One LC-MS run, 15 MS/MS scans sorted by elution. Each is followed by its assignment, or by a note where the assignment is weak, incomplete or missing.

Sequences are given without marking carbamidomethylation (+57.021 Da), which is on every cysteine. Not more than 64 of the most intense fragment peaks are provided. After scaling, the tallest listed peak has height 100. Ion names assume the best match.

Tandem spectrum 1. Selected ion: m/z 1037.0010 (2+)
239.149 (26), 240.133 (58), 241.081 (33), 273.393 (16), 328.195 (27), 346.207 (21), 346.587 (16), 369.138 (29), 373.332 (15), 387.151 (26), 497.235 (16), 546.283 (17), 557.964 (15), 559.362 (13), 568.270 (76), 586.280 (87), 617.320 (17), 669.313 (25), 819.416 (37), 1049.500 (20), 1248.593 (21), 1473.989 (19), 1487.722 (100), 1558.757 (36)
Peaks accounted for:
  240.133 int(APA)
  241.081 b2-H2O
  328.195 y3-H2O
  346.207 y3
  369.138 b3-H2O
  387.151 b3
  497.235 b4-H2O
  546.283 y5
  568.270 b5-H2O
  586.280 b5
  617.320 y6
  669.313 b13-H2O^2+
  819.416 y8
  1049.500 y10
  1248.593 y12
  1487.722 y15
  1558.757 y16
Peptide matches: {"EEQKAPAAAQTETTAAEAQK": "90%"}
Chemical formula: C85H141N25O35; Monoisotopic mass: 2072.0022 Da; Precursor error: -7.1 ppm

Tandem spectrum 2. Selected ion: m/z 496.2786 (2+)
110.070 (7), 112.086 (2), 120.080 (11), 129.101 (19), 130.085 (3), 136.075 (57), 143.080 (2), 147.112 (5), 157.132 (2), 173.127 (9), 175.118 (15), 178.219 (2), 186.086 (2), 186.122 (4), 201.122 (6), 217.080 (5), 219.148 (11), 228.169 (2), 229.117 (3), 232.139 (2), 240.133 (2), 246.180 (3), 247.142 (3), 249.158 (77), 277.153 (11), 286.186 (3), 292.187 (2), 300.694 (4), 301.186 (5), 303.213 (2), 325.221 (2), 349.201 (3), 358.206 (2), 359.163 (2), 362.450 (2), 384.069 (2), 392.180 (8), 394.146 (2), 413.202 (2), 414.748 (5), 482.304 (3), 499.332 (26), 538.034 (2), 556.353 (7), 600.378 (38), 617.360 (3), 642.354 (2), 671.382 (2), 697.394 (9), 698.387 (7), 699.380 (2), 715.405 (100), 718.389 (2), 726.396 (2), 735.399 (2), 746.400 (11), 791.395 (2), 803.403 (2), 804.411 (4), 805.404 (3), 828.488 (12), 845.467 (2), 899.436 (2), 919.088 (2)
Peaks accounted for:
  112.086 imm R-NH3
  136.075 imm Y
  175.118 y1
  201.122 int(ID-CO)
  217.080 int(DT)
  228.169 int(VK)
  229.117 int(ID)
  249.158 a2
  277.153 b2
  286.186 y2-NH3
  300.694 y5^2+
  303.213 y2
  325.221 int(PVK)
  349.201 y6-H2O^2+
  358.206 y6^2+
  392.180 b3
  413.202 int(DTPV)
  414.748 y7^2+
  482.304 y4-NH3
  499.332 y4
  600.378 y5
  697.394 y6-H2O
  715.405 y6
  828.488 y7
Peptide matches: {"YIDTPVKR": "99%"}
Chemical formula: C45H74N12O13; Monoisotopic mass: 990.5498 Da; Precursor error: -7.2 ppm

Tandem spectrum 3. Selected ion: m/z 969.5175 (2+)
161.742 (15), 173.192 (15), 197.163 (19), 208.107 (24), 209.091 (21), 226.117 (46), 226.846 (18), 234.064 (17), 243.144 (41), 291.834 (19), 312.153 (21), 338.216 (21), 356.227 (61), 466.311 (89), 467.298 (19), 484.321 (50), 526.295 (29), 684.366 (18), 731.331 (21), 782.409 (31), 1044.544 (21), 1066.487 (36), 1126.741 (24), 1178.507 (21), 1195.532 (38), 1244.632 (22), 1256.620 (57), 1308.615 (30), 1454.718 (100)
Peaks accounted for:
  226.117 b2-NH3
  243.144 b2
  312.153 int(PDV)
  356.227 int(NKL)
  466.311 b4-H2O
  467.298 b4-NH3
  484.321 b4
  526.295 y4
  782.409 y7
  1044.544 y9
  1256.620 y11
  1454.718 y13
Peptide matches: {"KNKLPTPDVYANAHELK": "90%"}
Chemical formula: C87H140N24O26; Monoisotopic mass: 1937.0371 Da; Precursor error: -8.6 ppm

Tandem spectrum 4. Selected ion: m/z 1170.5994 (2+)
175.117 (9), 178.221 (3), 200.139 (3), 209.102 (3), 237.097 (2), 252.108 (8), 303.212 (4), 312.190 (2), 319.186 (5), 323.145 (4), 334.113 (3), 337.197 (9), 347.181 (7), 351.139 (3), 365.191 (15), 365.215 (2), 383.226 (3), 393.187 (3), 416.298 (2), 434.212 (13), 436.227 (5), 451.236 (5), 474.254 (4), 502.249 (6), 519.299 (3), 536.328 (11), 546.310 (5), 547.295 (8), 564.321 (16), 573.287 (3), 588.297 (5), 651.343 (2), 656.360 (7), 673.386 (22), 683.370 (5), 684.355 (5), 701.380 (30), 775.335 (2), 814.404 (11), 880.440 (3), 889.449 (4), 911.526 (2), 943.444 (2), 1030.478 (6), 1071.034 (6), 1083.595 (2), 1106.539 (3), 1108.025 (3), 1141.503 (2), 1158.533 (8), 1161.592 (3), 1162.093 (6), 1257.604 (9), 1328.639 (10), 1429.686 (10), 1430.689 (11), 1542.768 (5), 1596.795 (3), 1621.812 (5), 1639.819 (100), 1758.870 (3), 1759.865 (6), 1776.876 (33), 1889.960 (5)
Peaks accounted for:
  175.117 y1
  200.139 b2
  209.102 int(AH)
  252.108 int(HN)
  312.190 int(PLT)
  319.186 b3-H2O
  323.145 int(AHN)
  337.197 b3
  365.191 int(HNI)
  383.226 int(PLTA)
  434.212 b4-NH3
  436.227 int(AHNI)
  451.236 b4
  502.249 int(HNIH)
  536.328 a5
  546.310 b5-H2O
  547.295 b5-NH3
  564.321 b5
  651.343 y5
  673.386 a6
  683.370 b6-H2O
  684.355 b6-NH3
  701.380 b6
  814.404 y6
  880.440 b16-NH3^2+
  943.444 y7
  1030.478 y8
  1071.034 y18^2+
  1083.595 b10
  1106.539 y19^2+
  1141.503 y9-NH3
  1158.533 y9
  1161.592 precursor-H2O^2+
  1162.093 precursor-NH3^2+
  1257.604 y10
  1328.639 y11
  1429.686 y12
  1430.689 y12 M+1
  1542.768 y13
  1621.812 y14-H2O
  1639.819 y14
  1758.870 b16-H2O
  1759.865 b16-NH3
  1776.876 b16
  1889.960 b17
Peptide matches: {"KAHNIHPLTAVQSEYSLFER": "99%"}
Chemical formula: C105H162N30O31; Monoisotopic mass: 2339.2022 Da; Precursor error: -7.7 ppm

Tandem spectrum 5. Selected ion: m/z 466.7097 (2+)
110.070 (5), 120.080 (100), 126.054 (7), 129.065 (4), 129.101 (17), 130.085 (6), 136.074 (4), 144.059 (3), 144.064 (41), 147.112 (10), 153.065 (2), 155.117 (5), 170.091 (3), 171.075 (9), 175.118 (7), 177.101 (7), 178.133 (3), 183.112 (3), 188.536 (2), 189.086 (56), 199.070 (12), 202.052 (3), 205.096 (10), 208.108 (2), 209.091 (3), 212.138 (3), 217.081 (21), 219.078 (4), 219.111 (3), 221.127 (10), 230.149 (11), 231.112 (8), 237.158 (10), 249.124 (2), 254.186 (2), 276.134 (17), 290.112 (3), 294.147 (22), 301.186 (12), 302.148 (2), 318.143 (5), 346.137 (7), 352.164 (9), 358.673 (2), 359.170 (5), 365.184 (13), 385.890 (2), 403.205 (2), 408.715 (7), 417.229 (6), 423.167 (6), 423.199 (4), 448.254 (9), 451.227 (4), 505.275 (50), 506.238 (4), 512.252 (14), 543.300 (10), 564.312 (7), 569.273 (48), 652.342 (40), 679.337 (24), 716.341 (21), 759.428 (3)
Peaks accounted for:
  120.080 imm F
  129.101 y1-H2O
  130.085 y1-NH3
  147.112 y1
  177.101 int(FG-CO)
  189.086 a2
  199.070 b2-H2O
  205.096 int(FG)
  217.081 b2
  219.078 int(AM(ox))
  219.111 int(FA)
  221.127 int(TF-CO)
  230.149 y2-CH4SO
  231.112 int(TF-H2O)
  249.124 int(TF)
  276.134 int(GFA)
  294.147 y2
  301.186 y3-CH4SO
  346.137 b3-H2O
  352.164 int(FGF)
  358.673 y6^2+
  365.184 y3
  423.167 int(GFAM(ox))
  423.199 int(FGFA)
  448.254 y4-CH4SO
  505.275 y5-CH4SO
  512.252 y4
  569.273 y5
  652.342 y6-CH4SO
  716.341 y6
Peptide matches: {"DTFGFAM(ox)K": "99%"}
Chemical formula: C42H61N9O13S; Monoisotopic mass: 931.4110 Da; Precursor error: -6.5 ppm

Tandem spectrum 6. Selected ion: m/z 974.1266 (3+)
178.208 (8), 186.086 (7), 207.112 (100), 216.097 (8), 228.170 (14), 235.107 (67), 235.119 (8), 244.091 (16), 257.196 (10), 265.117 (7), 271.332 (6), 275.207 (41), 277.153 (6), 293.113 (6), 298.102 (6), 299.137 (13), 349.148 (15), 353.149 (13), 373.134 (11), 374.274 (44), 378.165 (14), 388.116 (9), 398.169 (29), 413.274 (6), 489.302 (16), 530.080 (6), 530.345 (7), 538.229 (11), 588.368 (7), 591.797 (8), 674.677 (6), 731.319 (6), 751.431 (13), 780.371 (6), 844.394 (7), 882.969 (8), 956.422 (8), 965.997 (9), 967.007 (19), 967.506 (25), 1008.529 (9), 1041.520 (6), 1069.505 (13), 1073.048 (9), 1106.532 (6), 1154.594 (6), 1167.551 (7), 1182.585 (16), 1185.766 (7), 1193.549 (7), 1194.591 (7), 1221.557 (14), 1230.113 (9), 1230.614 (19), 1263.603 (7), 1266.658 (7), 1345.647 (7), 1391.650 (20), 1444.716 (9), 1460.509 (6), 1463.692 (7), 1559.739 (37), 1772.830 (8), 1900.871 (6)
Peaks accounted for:
  207.112 a2
  235.107 b2
  257.196 y2-H2O
  275.207 y2
  349.148 int(YAN)
  373.134 int(NEE)
  374.274 y3
  378.165 int(YVD)
  398.169 b3
  489.302 y4
  588.368 y5
  751.431 y6
  882.969 y15^2+
  967.007 y17^2+
  967.506 y17^2+ M+1
Peptide matches: {"AYYANEEM(ox)PAGLGDRCELLYVDVKK": "90%"}
Chemical formula: C128H198N32O42S2; Monoisotopic mass: 2919.3783 Da; Precursor error: -7.0 ppm

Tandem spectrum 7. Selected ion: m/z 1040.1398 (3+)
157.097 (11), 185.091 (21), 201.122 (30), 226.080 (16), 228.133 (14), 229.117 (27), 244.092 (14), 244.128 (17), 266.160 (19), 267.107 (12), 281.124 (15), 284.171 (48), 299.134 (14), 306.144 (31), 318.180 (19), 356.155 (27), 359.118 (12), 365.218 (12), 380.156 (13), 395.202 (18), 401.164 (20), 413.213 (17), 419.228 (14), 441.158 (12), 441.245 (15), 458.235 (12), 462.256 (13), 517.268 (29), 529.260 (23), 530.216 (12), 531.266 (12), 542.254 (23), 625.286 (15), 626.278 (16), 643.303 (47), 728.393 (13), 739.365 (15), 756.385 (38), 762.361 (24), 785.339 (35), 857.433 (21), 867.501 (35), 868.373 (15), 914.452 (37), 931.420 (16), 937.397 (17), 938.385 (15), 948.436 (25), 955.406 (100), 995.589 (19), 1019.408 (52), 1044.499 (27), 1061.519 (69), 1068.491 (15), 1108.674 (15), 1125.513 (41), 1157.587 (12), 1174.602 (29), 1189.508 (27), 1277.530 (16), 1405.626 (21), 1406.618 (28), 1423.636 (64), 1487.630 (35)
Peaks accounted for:
  157.097 int(PS-CO)
  185.091 int(PS)
  201.122 int(IS)
  226.080 int(EN-H2O)
  228.133 int(NI)
  229.117 int(VE)
  244.092 int(EN)
  244.128 int(DK)
  266.160 y2-H2O
  267.107 int(EH)
  281.124 int(PSN-H2O)
  284.171 y2
  299.134 int(PSN)
  306.144 int(TGF)
  318.180 int(GFI)
  356.155 int(PSNG)
  359.118 int(END)
  395.202 y3-H2O
  401.164 b4
  413.213 y3
  419.228 int(ITGF)
  529.260 b5
  531.266 b10^2+
  542.254 y4
  625.286 b6-H2O
  626.278 b6-NH3
  643.303 b6
  728.393 a7
  739.365 b7-NH3
  756.385 b7
  785.339 y6
  857.433 b8
  868.373 y7-CH4SO
  914.452 b9
  955.406 y8-CH4SO
  1019.408 y8
  1044.499 b10-NH3
  1061.519 b10
  1068.491 y9-CH4SO
  1125.513 y10-CH4SO
  1157.587 b11-NH3
  1174.602 b11
  1189.508 y10
  1423.636 y13-CH4SO
  1487.630 y13
Peptide matches: {"IGDDKNITGFIVENDPSNGISM(ox)NEEEHK": "99%"}
Chemical formula: C130H204N36O51S; Monoisotopic mass: 3117.4197 Da; Precursor error: -7.1 ppm

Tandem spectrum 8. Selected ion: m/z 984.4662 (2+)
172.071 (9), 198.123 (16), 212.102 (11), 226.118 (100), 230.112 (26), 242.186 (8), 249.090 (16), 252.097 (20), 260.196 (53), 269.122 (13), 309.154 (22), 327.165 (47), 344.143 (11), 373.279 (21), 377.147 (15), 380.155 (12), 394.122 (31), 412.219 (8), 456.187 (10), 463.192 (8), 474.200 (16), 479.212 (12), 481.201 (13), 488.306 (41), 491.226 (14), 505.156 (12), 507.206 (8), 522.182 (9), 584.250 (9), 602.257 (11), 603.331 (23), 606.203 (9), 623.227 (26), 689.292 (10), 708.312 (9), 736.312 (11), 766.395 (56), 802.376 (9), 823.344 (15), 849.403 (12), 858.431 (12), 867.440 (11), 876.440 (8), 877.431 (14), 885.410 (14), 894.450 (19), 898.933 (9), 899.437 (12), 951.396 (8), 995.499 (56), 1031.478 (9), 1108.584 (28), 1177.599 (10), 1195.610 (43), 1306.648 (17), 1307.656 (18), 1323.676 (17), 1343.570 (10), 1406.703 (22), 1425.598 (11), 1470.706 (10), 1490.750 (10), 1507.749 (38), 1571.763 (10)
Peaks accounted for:
  172.071 b2
  198.123 int(PQ-CO)
  212.102 int(NP)
  226.118 int(PQ)
  230.112 int(QT)
  242.186 y2-H2O
  249.090 int(TM(ox))
  252.097 b3-NH3
  260.196 y2
  269.122 b3
  309.154 int(PQT-H2O)
  327.165 int(PQT)
  344.143 int(DDI)
  373.279 y3
  377.147 int(QTM(ox))
  380.155 b4-NH3
  394.122 int(YDD)
  474.200 int(PQTM(ox))
  481.201 b5-NH3
  488.306 y4
  507.206 int(YDDI)
  522.182 int(QYDD)
  602.257 int(PQTM(ox)Q)
  603.331 y5
  689.292 int(PQTM(ox)QS)
  766.395 y6
  876.440 y7-H2O
  877.431 y7-NH3
  894.450 y7
  898.933 y15^2+
  899.437 y15^2+ M+1
  995.499 y8
  1108.584 y9
  1177.599 y10-H2O
  1195.610 y10
  1306.648 y11-NH3
  1307.656 y11-NH3 M+1
  1323.676 y11
  1406.703 y12-CH4SO
  1470.706 y12
  1507.749 y13-CH4SO
  1571.763 y13
Peptide matches: {"GNPQTM(ox)QSLTQYDDIIK": "99%"}
Chemical formula: C83H134N22O31S; Monoisotopic mass: 1966.9306 Da; Precursor error: -6.5 ppm

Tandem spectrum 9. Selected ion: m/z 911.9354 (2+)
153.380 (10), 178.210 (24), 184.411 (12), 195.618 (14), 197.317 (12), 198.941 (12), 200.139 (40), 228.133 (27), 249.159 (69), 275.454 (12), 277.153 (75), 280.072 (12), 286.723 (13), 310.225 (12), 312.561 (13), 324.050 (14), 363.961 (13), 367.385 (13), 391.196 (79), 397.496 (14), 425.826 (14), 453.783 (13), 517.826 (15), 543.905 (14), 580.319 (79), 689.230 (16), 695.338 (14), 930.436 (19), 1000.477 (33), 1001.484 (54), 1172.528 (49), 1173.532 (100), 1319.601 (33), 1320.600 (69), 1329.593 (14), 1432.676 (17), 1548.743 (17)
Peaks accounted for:
  200.139 int(LN-CO)
  228.133 int(LN)
  249.159 a2
  277.153 b2
  391.196 b3
  580.319 y4
  695.338 y5
  1000.477 y8
  1172.528 y10
  1319.601 y11
  1432.676 y12
Peptide matches: {"YLNLFGDASFDYKNR": "99%"}
Chemical formula: C84H119N21O25; Monoisotopic mass: 1821.8686 Da; Precursor error: -6.8 ppm

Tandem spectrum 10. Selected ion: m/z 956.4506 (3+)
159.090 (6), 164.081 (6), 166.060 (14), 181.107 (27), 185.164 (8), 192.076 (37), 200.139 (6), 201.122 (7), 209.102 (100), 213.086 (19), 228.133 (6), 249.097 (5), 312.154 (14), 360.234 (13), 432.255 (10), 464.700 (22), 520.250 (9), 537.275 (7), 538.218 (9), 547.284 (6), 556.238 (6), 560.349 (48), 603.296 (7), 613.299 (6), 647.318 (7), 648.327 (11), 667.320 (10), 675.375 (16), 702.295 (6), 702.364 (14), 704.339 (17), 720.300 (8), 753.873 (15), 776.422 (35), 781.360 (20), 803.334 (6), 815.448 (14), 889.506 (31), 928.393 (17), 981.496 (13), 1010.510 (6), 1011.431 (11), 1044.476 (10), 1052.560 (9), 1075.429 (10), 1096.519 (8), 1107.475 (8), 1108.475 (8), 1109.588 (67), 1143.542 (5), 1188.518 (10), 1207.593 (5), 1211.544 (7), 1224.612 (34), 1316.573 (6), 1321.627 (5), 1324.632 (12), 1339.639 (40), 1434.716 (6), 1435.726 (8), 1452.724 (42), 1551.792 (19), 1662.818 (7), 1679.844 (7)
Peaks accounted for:
  181.107 a2
  200.139 int(QV-CO)
  201.122 int(SL)
  209.102 b2
  213.086 int(PD)
  228.133 int(QV)
  312.154 int(PDV)
  360.234 y3
  464.700 b8^2+
  520.250 b5
  538.218 b9^2+
  560.349 y5
  667.320 b6
  675.375 y6
  720.300 int(PDVFNM(ox))
  776.422 y7
  781.360 b7
  889.506 y8
  928.393 b8
  1011.431 b9-CH4SO
  1052.560 y9
  1075.429 b9
  1109.588 y10
  1188.518 b10
  1207.593 y11-NH3
  1224.612 y11
  1316.573 b11
  1321.627 y12-H2O
  1339.639 y12
  1434.716 y13-H2O
  1435.726 y13-H2O M+1
  1452.724 y13
  1551.792 y14
  1662.818 y15-NH3
  1679.844 y15
Peptide matches: {"AHPDVFNM(ox)M(ox)LQVLDDGYLTDSLGRK": "90%"}
Chemical formula: C124H195N33O41S2; Monoisotopic mass: 2866.3630 Da; Precursor error: -11.5 ppm

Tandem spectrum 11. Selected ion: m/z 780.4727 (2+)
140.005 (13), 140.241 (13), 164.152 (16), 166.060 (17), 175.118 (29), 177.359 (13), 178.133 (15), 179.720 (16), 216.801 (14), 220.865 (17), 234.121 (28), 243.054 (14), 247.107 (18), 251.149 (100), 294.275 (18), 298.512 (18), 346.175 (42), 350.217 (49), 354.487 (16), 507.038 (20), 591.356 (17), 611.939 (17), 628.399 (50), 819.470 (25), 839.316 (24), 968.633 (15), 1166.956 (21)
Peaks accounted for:
  251.149 b2
  350.217 b3
  628.399 y6
  819.470 b7
Peptide matches: {"LHVLENIIPISAIK": "90%"}
Chemical formula: C73H126N18O19; Monoisotopic mass: 1558.9447 Da; Precursor error: -8.9 ppm

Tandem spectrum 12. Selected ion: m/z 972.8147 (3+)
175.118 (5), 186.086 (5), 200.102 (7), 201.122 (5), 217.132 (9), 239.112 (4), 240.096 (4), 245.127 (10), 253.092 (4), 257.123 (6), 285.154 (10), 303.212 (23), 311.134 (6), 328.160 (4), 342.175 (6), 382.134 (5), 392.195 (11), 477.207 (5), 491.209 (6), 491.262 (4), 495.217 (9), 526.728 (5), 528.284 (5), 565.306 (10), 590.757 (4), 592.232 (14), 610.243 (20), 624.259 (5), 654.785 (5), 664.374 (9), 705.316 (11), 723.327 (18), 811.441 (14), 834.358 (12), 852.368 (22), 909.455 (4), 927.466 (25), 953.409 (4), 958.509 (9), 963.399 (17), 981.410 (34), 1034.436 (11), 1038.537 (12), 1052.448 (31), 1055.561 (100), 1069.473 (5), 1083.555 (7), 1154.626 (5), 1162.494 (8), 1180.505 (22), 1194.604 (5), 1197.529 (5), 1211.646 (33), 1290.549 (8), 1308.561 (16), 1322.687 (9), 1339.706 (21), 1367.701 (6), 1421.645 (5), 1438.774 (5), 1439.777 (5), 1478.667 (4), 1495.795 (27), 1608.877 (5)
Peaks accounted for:
  186.086 int(QG)
  200.102 int(AQ)
  201.122 a2
  217.132 int(PF-CO)
  245.127 int(PF)
  253.092 int(HD)
  257.123 int(QQ)
  285.154 int(GVQ)
  303.212 y2
  328.160 int(AQQ)
  342.175 int(GVQG)
  382.134 int(EHD)
  392.195 int(PFF)
  477.207 b4-H2O
  491.209 b8^2+
  491.262 int(VPFF)
  495.217 b4
  526.728 b9^2+
  528.284 y8^2+
  565.306 y4
  590.757 b10^2+
  592.232 b5-H2O
  610.243 b5
  654.785 b11^2+
  664.374 y5
  705.316 b6-H2O
  723.327 b6
  811.441 y6
  834.358 b7-H2O
  852.368 b7
  958.509 y7
  963.399 b8-H2O
  981.410 b8
  1034.436 b9-H2O
  1038.537 y8-NH3
  1052.448 b9
  1055.561 y8
  1154.626 y9
  1162.494 b10-H2O
  1180.505 b10
  1211.646 y10
  1290.549 b11-H2O
  1308.561 b11
  1322.687 y11-NH3
  1339.706 y11
  1421.645 b12
  1438.774 y12
  1439.777 y12 M+1
  1478.667 b13
  1495.795 y13
  1608.877 y14
Peptide matches: {"EVEHDIEEAQQIGVQGVPFFVFDRK": "99%"}
Chemical formula: C132H198N34O41; Monoisotopic mass: 2915.4454 Da; Precursor error: -7.9 ppm

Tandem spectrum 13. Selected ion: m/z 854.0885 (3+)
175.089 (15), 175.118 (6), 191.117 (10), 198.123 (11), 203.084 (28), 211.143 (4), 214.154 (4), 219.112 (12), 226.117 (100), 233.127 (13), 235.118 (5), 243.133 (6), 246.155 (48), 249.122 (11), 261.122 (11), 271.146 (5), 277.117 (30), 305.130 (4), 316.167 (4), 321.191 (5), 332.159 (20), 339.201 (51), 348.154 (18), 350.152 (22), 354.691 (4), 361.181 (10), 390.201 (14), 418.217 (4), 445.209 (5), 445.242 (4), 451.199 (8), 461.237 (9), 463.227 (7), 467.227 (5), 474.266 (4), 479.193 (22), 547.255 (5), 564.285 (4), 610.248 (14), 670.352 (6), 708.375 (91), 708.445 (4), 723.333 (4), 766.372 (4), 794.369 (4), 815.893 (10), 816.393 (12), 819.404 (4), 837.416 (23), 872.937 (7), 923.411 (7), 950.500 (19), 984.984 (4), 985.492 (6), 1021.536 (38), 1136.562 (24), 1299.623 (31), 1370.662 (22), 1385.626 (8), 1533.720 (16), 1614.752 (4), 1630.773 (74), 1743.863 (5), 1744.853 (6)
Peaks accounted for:
  175.089 a2
  175.118 y1
  191.117 int(AF-CO)
  198.123 int(PQ-CO)
  203.084 b2
  211.143 int(LP)
  219.112 int(AF)
  226.117 int(PQ)
  233.127 int(PY-CO)
  235.118 int(PH)
  243.133 int(EL)
  246.155 y2
  249.122 int(FE-CO)
  261.122 int(PY)
  277.117 int(FE)
  332.159 int(PYA)
  339.201 int(LPQ)
  348.154 int(AFE)
  350.152 b3
  354.691 y6^2+
  361.181 y3
  390.201 int(FEL)
  445.242 int(LPYA)
  451.199 a4
  461.237 int(AFEL)
  463.227 int(PHID)
  474.266 y4
  479.193 b4
  610.248 int(PYAYD)
  670.352 int(PQLPYA)
  708.375 y6
  815.893 y14^2+
  816.393 y14^2+ M+1
  819.404 y7-H2O
  837.416 y7
  950.500 y8
  984.984 y17^2+
  985.492 y17^2+ M+1
  1021.536 y9
  1136.562 y10
  1299.623 y11
  1370.662 y12
  1533.720 y13
  1630.773 y14
  1743.863 y15
  1744.853 y15 M+1
Peptide matches: {"MAFELPQLPYAYDALEPHIDAR": "90%"}
Chemical formula: C118H174N28O34S; Monoisotopic mass: 2559.2468 Da; Precursor error: -1.2 ppm

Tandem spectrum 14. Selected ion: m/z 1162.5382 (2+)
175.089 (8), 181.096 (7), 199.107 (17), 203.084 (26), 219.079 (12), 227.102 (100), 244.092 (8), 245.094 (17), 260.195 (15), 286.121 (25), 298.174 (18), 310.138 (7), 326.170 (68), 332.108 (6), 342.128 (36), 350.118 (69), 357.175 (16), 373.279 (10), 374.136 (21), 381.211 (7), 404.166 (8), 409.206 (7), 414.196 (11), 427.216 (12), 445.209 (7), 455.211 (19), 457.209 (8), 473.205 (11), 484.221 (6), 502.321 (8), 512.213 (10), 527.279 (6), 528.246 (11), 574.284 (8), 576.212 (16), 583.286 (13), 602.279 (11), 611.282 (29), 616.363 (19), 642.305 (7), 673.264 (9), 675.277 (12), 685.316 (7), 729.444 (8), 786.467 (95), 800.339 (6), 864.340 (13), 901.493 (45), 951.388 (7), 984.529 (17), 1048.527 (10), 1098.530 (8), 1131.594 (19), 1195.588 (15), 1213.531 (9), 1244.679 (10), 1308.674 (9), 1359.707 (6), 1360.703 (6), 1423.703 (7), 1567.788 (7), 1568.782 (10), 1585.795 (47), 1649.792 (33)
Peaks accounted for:
  175.089 a2
  203.084 b2
  260.195 y2
  286.121 b3-CH4SO
  326.170 int(PEV)
  332.108 b3-H2O
  342.128 int(PED)
  350.118 b3
  357.175 int(LNE)
  373.279 y3
  374.136 int(M(ox)PE)
  414.196 int(GLNE)
  455.211 int(EVPE)
  473.205 int(M(ox)PEV)
  502.321 y4
  512.213 b5-CH4SO
  576.212 b5
  602.279 int(PEDIF)
  611.282 b6-CH4SO
  616.363 y5
  675.277 b6
  729.444 y6
  786.467 y7
  901.493 y8
  984.529 y9-CH4SO
  1048.527 y9
  1131.594 y10-CH4SO
  1195.588 y10
  1244.679 y11-CH4SO
  1308.674 y11
  1359.707 y12-CH4SO
  1360.703 y12-CH4SO M+1
  1423.703 y12
  1585.795 y14-CH4SO
  1649.792 y14
Peptide matches: {"MAM(ox)PEVPEDIFM(ox)DGLNELLK": "80%", "M(ox)AMPEVPEDIFM(ox)DGLNELLK": "20%"}

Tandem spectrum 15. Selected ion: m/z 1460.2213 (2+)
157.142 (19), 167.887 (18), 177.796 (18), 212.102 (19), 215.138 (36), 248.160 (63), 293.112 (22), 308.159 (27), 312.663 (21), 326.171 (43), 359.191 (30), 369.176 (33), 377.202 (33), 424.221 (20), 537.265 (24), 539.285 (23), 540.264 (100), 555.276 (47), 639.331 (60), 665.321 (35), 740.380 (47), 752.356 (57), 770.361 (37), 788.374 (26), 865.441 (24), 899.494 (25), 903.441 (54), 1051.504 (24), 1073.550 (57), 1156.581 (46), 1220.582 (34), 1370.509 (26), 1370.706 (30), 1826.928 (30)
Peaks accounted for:
  215.138 a2
  248.160 y2
  293.112 int(YE)
  326.171 b3-H2O
  359.191 y3-H2O
  377.202 y3
  540.264 y4
  555.276 b6-H2O
  639.331 y5
  740.380 y6
  770.361 b8-H2O
  788.374 b8
  903.441 y7
  1073.550 y9
  1156.581 y10-CH4SO
  1220.582 y10
  1370.706 y12-CH4SO
Peptide matches: {"ELTAGTQSIEGLGDITIM(ox)GLYTVYETK": "90%"}
Chemical formula: C128H207N29O46S; Monoisotopic mass: 2918.4471 Da; Precursor error: -6.5 ppm

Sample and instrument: The sample was obtained from Flavobacterium johnsoniae UW101. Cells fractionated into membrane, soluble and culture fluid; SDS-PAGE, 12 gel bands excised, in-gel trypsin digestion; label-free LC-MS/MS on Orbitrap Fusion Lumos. The sample: strain: UW101; material: soluble fraction; extract: SDS-PAGE gel bands, trypsin digest. Proteins were subjected to digestion with trypsin. Instrument used: Orbitrap Fusion Lumos.